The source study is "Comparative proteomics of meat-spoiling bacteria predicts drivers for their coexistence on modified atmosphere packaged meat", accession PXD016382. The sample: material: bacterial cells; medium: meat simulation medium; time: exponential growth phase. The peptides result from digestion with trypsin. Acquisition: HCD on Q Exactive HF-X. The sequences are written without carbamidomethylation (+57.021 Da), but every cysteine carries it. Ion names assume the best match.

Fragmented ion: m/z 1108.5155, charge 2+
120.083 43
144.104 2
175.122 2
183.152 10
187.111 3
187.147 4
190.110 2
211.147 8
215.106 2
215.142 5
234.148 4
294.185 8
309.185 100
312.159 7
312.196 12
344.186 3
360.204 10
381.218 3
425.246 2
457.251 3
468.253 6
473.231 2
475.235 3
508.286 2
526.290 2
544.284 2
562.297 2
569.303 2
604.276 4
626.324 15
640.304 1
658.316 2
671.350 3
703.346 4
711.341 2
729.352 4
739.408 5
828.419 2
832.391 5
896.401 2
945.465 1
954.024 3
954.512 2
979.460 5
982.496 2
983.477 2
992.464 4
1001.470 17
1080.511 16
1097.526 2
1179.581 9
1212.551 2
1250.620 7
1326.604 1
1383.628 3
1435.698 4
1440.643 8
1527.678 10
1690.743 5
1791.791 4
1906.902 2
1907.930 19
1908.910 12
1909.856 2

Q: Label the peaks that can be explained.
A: {"immonium F": 120.083, "a2": 187.111, "b2": 215.106, "y2": 234.148, "int(PIT-H2O)": 294.185, "b3": 312.159, "int(PIT)": 312.196, "y3": 381.218, "b4": 425.246, "y4": 468.253, "b5-H2O": 508.286, "b5": 526.290, "int(PITYS)": 562.297, "y5": 569.303, "y6": 626.324, "b6-H2O": 671.350, "y7": 739.408, "y17++": 896.401, "y9": 982.496, "y19-H2O++": 992.464, "y19++": 1001.470, "y10": 1097.526, "y11": 1212.551, "y12": 1326.604, "y13": 1383.628, "y14": 1440.643, "y15": 1527.678, "y16": 1690.743, "y17": 1791.791}

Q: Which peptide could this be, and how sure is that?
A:
- DVPITYSGGNDDNEIGTSFSK (99%)

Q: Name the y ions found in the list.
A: y2, y3, y4, y5, y6, y7, y9, y10, y11, y12, y13, y14, y15, y16, y17 and y19.

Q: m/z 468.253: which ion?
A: At m/z 468.253: y4, corresponding to the last 4 residues (SFSK), charge 1+.